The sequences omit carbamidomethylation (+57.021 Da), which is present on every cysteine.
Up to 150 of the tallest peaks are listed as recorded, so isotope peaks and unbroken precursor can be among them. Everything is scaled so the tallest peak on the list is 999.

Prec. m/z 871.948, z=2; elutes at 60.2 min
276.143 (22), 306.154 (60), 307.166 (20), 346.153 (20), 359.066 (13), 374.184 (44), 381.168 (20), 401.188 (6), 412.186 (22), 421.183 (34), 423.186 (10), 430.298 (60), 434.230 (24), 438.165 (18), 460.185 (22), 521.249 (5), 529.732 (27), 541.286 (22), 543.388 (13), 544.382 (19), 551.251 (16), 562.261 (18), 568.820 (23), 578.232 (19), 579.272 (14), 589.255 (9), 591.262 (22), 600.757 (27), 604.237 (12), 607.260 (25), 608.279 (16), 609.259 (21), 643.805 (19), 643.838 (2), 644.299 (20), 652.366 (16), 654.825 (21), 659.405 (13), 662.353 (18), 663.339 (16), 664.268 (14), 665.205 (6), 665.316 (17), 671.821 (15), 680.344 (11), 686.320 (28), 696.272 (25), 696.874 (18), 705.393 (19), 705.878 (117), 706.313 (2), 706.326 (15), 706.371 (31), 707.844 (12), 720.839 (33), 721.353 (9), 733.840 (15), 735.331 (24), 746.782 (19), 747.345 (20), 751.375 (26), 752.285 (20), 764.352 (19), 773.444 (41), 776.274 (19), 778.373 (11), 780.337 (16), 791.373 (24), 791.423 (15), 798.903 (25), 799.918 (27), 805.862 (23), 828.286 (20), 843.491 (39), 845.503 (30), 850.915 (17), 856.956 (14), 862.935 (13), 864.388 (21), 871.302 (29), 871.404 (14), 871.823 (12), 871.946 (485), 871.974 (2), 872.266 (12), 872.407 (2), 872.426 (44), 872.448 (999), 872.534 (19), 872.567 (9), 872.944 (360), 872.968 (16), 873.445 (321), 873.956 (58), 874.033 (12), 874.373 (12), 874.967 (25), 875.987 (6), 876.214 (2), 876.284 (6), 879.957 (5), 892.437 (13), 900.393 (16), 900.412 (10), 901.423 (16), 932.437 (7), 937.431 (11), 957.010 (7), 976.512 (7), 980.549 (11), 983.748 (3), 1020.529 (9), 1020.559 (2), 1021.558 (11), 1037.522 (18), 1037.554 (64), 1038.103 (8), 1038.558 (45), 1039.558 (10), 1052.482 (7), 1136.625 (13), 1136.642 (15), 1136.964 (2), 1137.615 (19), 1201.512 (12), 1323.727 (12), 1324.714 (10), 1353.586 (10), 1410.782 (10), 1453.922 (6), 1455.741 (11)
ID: FWSWVGHANDIGLLK, probability 99%
Mods: none
Order taken from the database: F1-W2, A8-D10, G12-L14
Labelled peaks: [(871.95, "precursor++"), (1037.55, "y(10)"), (306.15, "a(2)"), (430.30, "y(4)"), (1038.56, "y(10) M+1"), (843.49, "y(8)"), (421.18, "b(3)"), (600.76, "b(10)++"), (798.90, "b(14)++"), (607.26, "b(4)"), (568.82, "y(11)++"), (705.39, "y(13)++"), (696.87, "y(13)-NH3++"), (733.84, "b(13)-NH3++"), (1136.64, "y(11)"), (706.33, "b(5)"), (543.39, "y(5)"), (862.94, "precursor-H2O++"), (980.55, "y(9)"), (900.41, "b(7)"), (1039.56, "y(10) M+2"), (1353.59, "b(12)-NH3"), (589.26, "b(4)-H2O"), (1020.53, "y(10)-NH3")]

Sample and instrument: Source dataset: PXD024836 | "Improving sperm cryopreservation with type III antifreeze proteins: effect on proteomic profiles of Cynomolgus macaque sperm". Experimental condition: organism: Macaca fascicularis; material: sperm. The sample was digested using trypsin. Spectrometer: timsTOF Pro.